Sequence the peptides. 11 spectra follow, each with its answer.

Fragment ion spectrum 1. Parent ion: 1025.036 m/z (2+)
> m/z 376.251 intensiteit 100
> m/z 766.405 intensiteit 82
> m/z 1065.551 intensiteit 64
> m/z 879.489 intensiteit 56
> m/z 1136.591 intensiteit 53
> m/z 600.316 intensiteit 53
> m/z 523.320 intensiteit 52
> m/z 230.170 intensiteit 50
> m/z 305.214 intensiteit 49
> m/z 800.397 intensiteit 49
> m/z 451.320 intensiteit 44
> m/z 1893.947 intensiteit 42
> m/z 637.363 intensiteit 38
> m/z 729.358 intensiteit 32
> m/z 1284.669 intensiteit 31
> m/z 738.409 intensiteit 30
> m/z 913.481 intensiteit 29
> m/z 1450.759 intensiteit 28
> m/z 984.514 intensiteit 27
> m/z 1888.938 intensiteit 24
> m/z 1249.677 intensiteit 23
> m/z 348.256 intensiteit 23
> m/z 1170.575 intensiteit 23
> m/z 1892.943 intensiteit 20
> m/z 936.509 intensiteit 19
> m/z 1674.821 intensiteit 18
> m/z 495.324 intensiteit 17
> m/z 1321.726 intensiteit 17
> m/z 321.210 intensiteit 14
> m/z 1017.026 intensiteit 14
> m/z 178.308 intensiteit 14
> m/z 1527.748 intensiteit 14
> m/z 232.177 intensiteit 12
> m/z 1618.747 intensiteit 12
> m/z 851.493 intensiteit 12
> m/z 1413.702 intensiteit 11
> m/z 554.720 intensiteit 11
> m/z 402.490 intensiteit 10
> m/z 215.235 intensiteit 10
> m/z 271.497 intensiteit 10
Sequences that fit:
  [+304.2071]-AFNELGEALAEC[+45.9877]K[+304.2071] - 0.90
Neutral mass: 2048.057 Da
Peak identities:
305.214,intact tag
348.256,a1
376.251,b1
451.320,y1
495.324,a2
523.320,b2
600.316,y2
637.363,b3
729.358,y3
738.409,a4
766.405,b4
800.397,y4
851.493,a5
879.489,b5
913.481,y5
936.509,b6
984.514,y6
1065.551,b7
1136.591,b8
1170.575,y8
1249.677,b9

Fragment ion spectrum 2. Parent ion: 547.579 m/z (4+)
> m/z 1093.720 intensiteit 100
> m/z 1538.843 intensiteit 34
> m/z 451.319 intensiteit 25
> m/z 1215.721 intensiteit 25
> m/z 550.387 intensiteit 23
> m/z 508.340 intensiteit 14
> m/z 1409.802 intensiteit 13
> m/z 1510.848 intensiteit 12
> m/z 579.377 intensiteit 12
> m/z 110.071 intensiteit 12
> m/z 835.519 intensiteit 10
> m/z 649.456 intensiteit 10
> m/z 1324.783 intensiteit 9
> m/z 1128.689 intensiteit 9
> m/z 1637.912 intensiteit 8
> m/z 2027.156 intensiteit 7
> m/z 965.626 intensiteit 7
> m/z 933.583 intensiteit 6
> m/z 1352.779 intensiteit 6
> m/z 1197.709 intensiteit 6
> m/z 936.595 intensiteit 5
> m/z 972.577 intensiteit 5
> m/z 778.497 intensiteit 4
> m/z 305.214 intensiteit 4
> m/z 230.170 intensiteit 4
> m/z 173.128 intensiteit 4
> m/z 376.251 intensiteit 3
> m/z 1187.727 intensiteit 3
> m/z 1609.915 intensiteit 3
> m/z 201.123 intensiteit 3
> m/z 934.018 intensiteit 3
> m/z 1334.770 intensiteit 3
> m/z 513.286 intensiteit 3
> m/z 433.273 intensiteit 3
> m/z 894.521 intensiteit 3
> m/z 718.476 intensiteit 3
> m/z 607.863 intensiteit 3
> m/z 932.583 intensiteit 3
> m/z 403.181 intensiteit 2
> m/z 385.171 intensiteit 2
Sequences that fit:
  (+304.21)-K(+304.21)VEYSHGEVVK(+304.21) - 0.99
Calculated mass: 2186.2881 Da; Share of listed intensity explained: 56%; Bonds covered: 8 of 10; Neutral mass: 2186.287 Da; Stretches of unproven order: K1-E3
Peak identities:
110.071,H immonium
305.214,intact tag
451.319,y1
550.387,y2
649.456,y3
778.497,y4
835.519,y5
965.626,b3
972.577,y6
1128.689,b4
1187.727,a5
1197.709,b5-H2O
1215.721,b5
1324.783,a6
1334.770,b6-H2O
1352.779,b6
1409.802,b7
1510.848,a8
1538.843,b8
1609.915,a9
1637.912,b9

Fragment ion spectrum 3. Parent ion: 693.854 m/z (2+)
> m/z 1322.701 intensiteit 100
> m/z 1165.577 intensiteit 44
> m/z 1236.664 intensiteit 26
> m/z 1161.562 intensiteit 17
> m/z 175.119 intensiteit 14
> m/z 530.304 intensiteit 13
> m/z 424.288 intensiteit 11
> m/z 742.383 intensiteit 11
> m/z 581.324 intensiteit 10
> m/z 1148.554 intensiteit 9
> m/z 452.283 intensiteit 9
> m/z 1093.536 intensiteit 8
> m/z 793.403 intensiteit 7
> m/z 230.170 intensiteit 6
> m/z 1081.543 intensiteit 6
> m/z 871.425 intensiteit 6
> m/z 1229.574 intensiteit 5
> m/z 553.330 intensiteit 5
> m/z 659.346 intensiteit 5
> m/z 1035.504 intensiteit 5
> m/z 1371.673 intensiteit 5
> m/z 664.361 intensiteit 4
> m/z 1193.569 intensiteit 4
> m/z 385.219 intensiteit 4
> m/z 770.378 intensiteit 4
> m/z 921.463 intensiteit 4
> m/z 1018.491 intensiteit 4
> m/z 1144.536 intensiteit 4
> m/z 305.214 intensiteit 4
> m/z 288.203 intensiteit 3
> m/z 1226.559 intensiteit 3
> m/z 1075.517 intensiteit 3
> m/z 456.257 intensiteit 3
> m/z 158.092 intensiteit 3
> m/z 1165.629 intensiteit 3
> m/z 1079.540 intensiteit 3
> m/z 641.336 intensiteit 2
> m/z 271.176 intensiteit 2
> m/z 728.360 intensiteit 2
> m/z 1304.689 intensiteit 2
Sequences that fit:
  (+304.21)-FEM(+15.99)EQNLR - 0.99
Calculated mass: 1385.6934 Da; Share of listed intensity explained: 32%; Bonds covered: 6 of 7; Neutral mass: 1385.693 Da; Stretches of unproven order: Q5-N6
Peak identities:
158.092,y1-NH3
175.119,y1
271.176,y2-NH3
288.203,y2
305.214,intact tag
385.219,y3-NH3
424.288,a1
452.283,b1
530.304,y4
553.330,a2
581.324,b2
641.336,y5-H2O
659.346,y5
664.361,b3-CH4SO
728.360,b3
742.383,y6-CH4SO
793.403,b4-CH4SO
871.425,y7-CH4SO
921.463,b5-CH4SO
1035.504,b6-CH4SO

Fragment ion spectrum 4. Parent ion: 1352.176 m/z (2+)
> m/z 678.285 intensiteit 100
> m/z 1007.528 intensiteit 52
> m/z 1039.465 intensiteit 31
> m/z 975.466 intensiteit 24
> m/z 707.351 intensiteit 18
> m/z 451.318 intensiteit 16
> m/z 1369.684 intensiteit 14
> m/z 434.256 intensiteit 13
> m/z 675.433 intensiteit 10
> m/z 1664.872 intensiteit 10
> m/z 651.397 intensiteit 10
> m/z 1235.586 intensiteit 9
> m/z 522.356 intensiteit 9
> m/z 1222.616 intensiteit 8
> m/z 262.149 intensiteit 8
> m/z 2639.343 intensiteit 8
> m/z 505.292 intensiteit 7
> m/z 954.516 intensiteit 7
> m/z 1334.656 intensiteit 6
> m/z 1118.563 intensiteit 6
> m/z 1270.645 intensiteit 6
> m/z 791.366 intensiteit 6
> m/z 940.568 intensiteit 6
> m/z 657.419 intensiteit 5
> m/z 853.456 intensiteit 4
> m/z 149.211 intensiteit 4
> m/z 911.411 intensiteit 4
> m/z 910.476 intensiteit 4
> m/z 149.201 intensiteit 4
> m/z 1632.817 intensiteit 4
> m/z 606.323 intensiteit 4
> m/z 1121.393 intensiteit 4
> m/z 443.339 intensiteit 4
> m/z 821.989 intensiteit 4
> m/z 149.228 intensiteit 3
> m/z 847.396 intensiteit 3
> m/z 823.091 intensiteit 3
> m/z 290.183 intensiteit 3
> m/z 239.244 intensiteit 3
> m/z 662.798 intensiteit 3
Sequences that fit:
  (+304.21)-EASDM(+15.99)GQPVVFSQPGSDEAK(+304.21) - 0.99
Calculated mass: 2702.3355 Da; Share of listed intensity explained: 56%; Bonds covered: 14 of 19; Neutral mass: 2702.337 Da; Stretches of unproven order: S3-D4, M5-G6, P8-V9, S12-Q13, S16-D17
Peak identities:
434.256,b1
451.318,y1
505.292,b2
522.356,y2
651.397,y3
707.351,b4
853.456,y5
910.476,y6
911.411,b6
975.466,b7-CH4SO
1007.528,y7
1039.465,b7
1118.563,y8-NH3
1222.616,y9
1235.586,b9
1334.656,b10
1369.684,y10
1632.817,b13-CH4SO
1664.872,y13

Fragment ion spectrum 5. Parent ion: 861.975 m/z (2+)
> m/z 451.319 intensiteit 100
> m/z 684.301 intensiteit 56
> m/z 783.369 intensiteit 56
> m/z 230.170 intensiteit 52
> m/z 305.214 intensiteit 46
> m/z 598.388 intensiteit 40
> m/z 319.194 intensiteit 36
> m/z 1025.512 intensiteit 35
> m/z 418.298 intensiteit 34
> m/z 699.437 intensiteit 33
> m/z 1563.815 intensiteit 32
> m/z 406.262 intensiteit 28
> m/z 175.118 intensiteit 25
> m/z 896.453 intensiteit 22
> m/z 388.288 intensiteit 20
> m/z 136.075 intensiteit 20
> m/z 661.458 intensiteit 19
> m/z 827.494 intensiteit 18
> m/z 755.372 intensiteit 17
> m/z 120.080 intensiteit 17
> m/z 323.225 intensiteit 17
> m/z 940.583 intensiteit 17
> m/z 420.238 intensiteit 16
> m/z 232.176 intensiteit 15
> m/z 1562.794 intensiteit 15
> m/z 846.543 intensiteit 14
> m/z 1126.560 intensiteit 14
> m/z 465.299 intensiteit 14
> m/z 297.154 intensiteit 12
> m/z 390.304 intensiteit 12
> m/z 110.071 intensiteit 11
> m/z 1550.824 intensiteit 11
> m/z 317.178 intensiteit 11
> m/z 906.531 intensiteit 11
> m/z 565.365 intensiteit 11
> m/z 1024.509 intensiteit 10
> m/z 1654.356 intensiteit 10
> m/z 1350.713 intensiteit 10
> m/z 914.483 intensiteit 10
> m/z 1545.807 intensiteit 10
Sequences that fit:
  [+304.2071]-TC[+45.9877]EVLQTFK[+304.2071] - 0.90
Neutral mass: 1721.935 Da
Peak identities:
120.080,F immonium
305.214,intact tag
406.262,b1
451.319,y1
598.388,y2
684.301,b3
699.437,y3
755.372,a4
783.369,b4
827.494,y4
896.453,b5
940.583,y5
1024.509,b6

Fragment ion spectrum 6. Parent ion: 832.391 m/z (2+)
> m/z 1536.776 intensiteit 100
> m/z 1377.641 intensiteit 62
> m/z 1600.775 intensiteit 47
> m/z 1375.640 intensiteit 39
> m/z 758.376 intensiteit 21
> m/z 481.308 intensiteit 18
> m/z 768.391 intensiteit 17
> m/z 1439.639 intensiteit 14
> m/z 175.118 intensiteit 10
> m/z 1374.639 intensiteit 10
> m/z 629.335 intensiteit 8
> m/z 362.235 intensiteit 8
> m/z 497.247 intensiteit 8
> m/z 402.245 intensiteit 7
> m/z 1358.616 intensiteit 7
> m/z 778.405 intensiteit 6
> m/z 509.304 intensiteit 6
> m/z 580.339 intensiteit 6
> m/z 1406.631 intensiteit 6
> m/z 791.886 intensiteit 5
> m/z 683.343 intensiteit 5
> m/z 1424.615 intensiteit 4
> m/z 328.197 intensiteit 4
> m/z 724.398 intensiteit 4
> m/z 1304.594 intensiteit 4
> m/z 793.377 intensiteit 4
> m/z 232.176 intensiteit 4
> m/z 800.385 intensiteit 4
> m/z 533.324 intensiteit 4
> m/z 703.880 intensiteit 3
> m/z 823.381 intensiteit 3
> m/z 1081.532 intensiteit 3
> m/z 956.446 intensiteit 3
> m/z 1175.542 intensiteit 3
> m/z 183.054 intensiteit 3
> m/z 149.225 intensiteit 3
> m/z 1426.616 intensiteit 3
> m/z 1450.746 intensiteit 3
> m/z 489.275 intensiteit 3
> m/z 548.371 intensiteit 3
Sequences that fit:
  (+304.21)-GFAM(+15.99)DEGM(+15.99)SQVR - 0.90
Calculated mass: 1662.7666 Da; Share of listed intensity explained: 21%; Bonds covered: 6 of 11; Neutral mass: 1662.767 Da; Stretches of unproven order: M4-M8, Q10-V11
Peak identities:
175.118,y1
362.235,b1
402.245,y3
481.308,a2
489.275,y4
509.304,b2
580.339,b3
629.335,y6-CH4SO
758.376,y7-CH4SO
778.405,b5-CH4SO
800.385,p-CH4SO²⁺
823.381,p-H2O²⁺

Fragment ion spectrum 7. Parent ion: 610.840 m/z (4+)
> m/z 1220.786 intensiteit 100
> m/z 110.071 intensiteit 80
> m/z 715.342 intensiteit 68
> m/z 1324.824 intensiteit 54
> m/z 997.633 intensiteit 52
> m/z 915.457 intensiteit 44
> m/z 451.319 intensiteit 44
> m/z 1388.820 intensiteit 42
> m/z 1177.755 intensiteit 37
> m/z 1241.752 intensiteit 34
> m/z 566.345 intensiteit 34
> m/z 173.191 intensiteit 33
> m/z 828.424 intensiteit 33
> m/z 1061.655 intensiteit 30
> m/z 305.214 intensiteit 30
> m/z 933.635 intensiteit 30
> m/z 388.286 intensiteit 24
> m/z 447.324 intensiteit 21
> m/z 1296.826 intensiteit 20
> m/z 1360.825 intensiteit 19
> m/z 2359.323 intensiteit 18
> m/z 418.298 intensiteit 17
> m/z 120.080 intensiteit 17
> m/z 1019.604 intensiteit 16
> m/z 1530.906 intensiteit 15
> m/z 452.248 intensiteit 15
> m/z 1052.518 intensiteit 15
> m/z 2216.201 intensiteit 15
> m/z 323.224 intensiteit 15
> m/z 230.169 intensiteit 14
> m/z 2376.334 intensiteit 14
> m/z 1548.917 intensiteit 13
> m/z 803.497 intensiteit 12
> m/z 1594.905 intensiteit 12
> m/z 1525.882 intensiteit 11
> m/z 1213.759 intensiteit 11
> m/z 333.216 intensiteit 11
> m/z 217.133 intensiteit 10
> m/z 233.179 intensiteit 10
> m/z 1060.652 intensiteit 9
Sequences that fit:
  [+304.2071]-M[+15.9949]IK[+304.2071]PFFHSLC[+45.9877]DK[+304.2071] - 0.90
Neutral mass: 2439.331 Da
Peak identities:
110.071,H immonium
120.080,F immonium
305.214,intact tag
451.319,y1
452.248,b1
566.345,y2
715.342,y3
828.424,y4
915.457,y5
933.635,b3-CH4SO
997.633,b3
1052.518,y6
1177.755,b5-CH4SO
1213.759,a5
1241.752,b5
1324.824,b6-CH4SO
1360.825,a6
1388.820,b6
1525.882,b7
1548.917,b8-CH4SO
1594.905,b8-H2O

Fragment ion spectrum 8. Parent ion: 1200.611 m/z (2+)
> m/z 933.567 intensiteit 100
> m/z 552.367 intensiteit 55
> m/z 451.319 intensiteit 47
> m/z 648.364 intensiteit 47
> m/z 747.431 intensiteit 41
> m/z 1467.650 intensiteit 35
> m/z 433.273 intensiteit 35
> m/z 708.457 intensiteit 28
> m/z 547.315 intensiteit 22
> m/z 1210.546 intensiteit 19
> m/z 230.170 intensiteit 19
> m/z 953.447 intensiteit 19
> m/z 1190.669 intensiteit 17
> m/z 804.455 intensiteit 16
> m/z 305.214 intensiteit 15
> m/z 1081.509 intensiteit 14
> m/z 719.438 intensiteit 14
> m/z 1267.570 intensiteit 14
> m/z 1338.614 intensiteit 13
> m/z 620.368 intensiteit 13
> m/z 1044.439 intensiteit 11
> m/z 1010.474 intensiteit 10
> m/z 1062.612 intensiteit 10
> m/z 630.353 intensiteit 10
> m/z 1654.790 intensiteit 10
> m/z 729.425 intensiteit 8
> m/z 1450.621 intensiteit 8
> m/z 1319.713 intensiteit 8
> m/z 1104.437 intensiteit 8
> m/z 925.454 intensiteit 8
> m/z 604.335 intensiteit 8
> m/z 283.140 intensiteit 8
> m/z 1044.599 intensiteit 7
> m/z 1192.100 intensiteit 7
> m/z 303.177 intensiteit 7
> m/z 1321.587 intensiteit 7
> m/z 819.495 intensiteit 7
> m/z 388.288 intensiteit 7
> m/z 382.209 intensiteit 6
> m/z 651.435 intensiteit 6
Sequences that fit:
  [+304.2071]-QNTVGC[+45.9877]GAEGAEPQGVTK[+304.2071] - 0.90
Neutral mass: 2399.207 Da
Peak identities:
283.140,int PQG
305.214,intact tag
382.209,int PQGV
433.273,b1
451.319,y1
547.315,b2
552.367,y2
620.368,a3
630.353,b3-H2O
648.364,b3
651.435,y3
708.457,y4
719.438,a4
729.425,b4-H2O
747.431,b4
804.455,b5
819.495,y5-NH3
925.454,a6
933.567,y6
953.447,b6
1010.474,b7
1044.599,y7-H2O
1062.612,y7
1081.509,b8
1190.669,y9
1192.100,p-NH3²⁺
1210.546,b9
1267.570,b10
1319.713,y10
1321.587,b11-NH3
1338.614,b11
1450.621,b12-NH3
1467.650,b12

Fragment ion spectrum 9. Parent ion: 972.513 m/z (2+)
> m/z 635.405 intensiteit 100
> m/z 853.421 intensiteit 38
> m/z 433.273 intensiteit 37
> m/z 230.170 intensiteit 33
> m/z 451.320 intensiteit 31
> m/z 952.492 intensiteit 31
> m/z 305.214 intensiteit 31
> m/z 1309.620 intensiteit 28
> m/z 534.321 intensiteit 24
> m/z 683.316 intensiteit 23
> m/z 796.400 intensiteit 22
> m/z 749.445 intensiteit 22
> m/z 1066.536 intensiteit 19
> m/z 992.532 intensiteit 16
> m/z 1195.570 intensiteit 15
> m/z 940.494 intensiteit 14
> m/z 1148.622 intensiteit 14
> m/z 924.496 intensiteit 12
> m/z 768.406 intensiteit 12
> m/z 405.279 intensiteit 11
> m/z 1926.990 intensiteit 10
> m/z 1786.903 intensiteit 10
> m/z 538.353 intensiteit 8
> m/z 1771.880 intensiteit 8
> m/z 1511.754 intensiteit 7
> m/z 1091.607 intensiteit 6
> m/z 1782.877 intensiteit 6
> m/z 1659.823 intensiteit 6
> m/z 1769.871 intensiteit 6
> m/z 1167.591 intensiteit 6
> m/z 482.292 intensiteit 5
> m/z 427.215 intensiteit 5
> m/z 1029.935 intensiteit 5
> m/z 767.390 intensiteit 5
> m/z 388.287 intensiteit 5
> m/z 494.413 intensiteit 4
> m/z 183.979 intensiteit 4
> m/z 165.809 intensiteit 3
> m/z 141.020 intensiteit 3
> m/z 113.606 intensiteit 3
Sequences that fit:
  [+304.2071]-QTC[+45.9877]LGVNENPSK[+304.2071] - 0.90
Neutral mass: 1943.011 Da
Peak identities:
305.214,intact tag
405.279,a1
433.273,b1
451.320,y1
534.321,b2
538.353,y2
635.405,y3
683.316,b3
749.445,y4
768.406,a4
796.400,b4
853.421,b5
924.496,a6
952.492,b6
992.532,y6
1066.536,b7
1091.607,y7
1148.622,y8
1195.570,b8
1309.620,b9
1511.754,y11

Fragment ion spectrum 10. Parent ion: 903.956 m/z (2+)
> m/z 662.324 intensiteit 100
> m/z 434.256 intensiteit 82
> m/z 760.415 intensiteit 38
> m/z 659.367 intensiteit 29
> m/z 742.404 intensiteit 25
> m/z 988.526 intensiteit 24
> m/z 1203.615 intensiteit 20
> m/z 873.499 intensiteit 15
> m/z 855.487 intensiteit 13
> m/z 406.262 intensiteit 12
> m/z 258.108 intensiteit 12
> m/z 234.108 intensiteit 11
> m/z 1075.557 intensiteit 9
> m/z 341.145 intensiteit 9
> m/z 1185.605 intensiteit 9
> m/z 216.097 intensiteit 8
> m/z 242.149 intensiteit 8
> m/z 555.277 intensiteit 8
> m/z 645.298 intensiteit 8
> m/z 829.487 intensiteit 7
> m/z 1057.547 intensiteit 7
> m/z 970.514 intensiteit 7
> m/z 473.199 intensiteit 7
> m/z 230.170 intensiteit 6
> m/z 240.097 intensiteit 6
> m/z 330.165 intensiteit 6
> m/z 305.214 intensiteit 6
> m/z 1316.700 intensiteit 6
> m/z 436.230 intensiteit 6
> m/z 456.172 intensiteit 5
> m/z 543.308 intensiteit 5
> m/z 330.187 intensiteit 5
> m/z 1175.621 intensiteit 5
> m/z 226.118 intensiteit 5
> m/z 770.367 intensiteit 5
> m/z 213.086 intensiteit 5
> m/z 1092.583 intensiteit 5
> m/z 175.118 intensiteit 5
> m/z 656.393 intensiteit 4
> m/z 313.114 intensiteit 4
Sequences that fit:
  (+304.21)-EPQTLDSQIQETN - 0.99
Calculated mass: 1805.8968 Da; Share of listed intensity explained: 68%; Bonds covered: 9 of 12; Neutral mass: 1805.897 Da; Stretches of unproven order: P2-Q3, Q10-E11, T12-N13
Peak identities:
216.097,y2-H2O
226.118,int PQ
234.108,y2
240.097,int QE-H2O
242.149,int QI
258.108,int QE
305.214,intact tag
330.165,int TLD
406.262,a1
434.256,b1
473.199,y4-H2O
555.277,int PQTLD
659.367,b3
742.404,b4-H2O
760.415,b4
855.487,b5-H2O
873.499,b5
970.514,b6-H2O
988.526,b6
1057.547,b7-H2O
1075.557,b7
1175.621,a8
1185.605,b8-H2O
1203.615,b8
1316.700,b9

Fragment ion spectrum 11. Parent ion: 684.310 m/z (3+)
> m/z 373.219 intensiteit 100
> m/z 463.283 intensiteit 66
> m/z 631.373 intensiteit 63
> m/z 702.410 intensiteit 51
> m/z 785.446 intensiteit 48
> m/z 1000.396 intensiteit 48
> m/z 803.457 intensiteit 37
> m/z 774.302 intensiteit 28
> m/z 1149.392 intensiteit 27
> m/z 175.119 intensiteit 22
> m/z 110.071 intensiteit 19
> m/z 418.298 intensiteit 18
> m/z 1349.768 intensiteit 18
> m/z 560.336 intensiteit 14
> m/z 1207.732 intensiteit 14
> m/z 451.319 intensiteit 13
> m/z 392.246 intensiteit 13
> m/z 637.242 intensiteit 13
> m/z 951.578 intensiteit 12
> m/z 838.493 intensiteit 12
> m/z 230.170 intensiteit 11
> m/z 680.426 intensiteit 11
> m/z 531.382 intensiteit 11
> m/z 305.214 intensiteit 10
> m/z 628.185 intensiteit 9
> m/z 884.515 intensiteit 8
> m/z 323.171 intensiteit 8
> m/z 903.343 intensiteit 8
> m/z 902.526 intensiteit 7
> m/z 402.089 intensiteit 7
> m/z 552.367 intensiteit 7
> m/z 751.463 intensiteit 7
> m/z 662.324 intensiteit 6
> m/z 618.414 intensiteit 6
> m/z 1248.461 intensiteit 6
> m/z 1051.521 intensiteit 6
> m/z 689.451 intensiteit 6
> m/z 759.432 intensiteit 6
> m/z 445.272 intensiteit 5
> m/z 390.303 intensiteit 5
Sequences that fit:
  [+304.2071]-SAPAATVC[+45.9877]PEHC[+45.9877]DPTR - 0.90
Neutral mass: 2049.908 Da
Peak identities:
110.071,H immonium
175.119,y1
305.214,intact tag
373.219,y3
392.246,b1
402.089,int HC[+45.9877]D
445.272,b2-H2O
463.283,b2
560.336,b3
628.185,int PEHC[+45.9877]D
631.373,b4
637.242,y5
702.410,b5
774.302,y6
785.446,b6-H2O
803.457,b6
884.515,b7-H2O
902.526,b7
903.343,y7
1000.396,y8
1051.521,b8
1149.392,y9
1248.461,y10

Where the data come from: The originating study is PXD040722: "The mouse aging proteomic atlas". The sample originates from Mus musculus. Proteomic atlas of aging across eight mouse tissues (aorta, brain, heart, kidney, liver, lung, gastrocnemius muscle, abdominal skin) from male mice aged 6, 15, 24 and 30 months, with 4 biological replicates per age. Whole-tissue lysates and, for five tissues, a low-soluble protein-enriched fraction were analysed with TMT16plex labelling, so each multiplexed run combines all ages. Protease: trypsin. Data acquired on Orbitrap Fusion Lumos.